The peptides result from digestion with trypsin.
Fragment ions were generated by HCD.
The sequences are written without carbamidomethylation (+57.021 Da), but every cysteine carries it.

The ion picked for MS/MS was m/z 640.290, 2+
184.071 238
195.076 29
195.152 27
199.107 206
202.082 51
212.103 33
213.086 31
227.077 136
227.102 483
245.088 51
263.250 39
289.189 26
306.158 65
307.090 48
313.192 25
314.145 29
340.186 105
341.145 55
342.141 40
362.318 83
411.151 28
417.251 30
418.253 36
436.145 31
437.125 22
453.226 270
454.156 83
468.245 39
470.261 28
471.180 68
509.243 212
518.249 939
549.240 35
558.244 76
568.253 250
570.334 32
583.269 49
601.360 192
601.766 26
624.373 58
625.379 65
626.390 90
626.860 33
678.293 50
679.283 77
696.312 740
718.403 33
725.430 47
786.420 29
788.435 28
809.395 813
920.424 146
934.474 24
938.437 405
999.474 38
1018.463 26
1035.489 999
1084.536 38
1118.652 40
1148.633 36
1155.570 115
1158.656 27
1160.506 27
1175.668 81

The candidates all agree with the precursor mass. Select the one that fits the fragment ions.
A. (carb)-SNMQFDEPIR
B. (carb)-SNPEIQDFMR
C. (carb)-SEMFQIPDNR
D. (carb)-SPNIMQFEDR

Result: B, (carb)-SNPEIQDFMR. Count the b and y ions that match: 3 for A, 11 for B, 0 for C and 2 for D.

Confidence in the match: secure
Fragment annotation:
199.107 → int PE-28
212.103 → int NP
227.077 → b2-18
227.102 → int PE
245.088 → b2
306.158 → y2
314.145 → a3
340.186 → int PEI
341.145 → int NPE
342.141 → b3
453.226 → y3
454.156 → b4-17
468.245 → int PEIQ
471.180 → b4
509.243 → y8-18(2+)
518.249 → y8(2+)
568.253 → y4
583.269 → int PEIQD
679.283 → y5-17
696.312 → y5
809.395 → y6
920.424 → y7-18
938.437 → y7
1018.463 → y8-17
1035.489 → y8